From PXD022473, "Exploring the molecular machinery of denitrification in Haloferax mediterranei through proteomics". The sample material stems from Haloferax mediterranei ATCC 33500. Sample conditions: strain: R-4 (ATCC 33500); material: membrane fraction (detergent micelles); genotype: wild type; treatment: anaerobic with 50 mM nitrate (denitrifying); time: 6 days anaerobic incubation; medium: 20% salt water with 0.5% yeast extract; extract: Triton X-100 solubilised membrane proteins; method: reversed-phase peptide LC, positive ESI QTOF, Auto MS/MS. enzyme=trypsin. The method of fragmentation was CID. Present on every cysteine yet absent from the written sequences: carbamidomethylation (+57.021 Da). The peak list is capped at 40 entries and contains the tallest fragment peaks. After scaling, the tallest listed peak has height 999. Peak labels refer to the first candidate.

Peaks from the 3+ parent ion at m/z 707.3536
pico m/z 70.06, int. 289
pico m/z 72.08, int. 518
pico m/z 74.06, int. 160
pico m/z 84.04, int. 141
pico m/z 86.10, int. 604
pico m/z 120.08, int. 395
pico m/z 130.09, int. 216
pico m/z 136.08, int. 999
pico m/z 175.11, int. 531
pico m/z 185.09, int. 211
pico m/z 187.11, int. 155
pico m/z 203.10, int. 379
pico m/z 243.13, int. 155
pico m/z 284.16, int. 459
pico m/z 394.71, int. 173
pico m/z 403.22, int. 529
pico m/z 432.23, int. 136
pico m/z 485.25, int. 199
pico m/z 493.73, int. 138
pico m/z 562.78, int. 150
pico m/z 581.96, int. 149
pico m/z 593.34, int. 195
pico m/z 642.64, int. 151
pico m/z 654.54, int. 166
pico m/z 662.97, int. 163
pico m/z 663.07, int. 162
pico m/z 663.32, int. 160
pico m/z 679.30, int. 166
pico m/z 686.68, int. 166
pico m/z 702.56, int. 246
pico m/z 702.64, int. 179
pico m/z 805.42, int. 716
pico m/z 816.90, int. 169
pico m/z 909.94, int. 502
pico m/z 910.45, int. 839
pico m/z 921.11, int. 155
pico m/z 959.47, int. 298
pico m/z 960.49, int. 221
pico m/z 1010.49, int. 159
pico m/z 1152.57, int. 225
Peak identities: {"immonium P": 70.06, "immonium V": 72.08, "a1": 74.06, "immonium E-H2O": 84.04, "immonium L/I": 86.10, "immonium F": 120.08, "immonium Y": 136.08, "a2": 175.11, "b2-H2O": 185.09, "b2": 203.10, "b3-H2O": 284.16, "y7(2+)": 403.22, "y5": 593.34, "y7": 805.42, "y14(2+)": 816.90, "y15(2+)": 909.94, "y16(2+)": 959.47, "b10": 1152.57}
Peptide call: TTVWEALHDVYPDAVFTR (prob. 90%)
Mods: none | Calculated mass: 2119.0375 Da | Precursor mass error: +0.7 ppm | Matched intensity: 62% | Bond coverage: 6 of 17 | Source protein: Probable thymidylate kinase (tmk, I3R6U2) | Organism: Haloferax mediterranei | Measured neutral mass: 2119.039 Da | Order taken from the database: E5-V10, P12-D13, A14-R18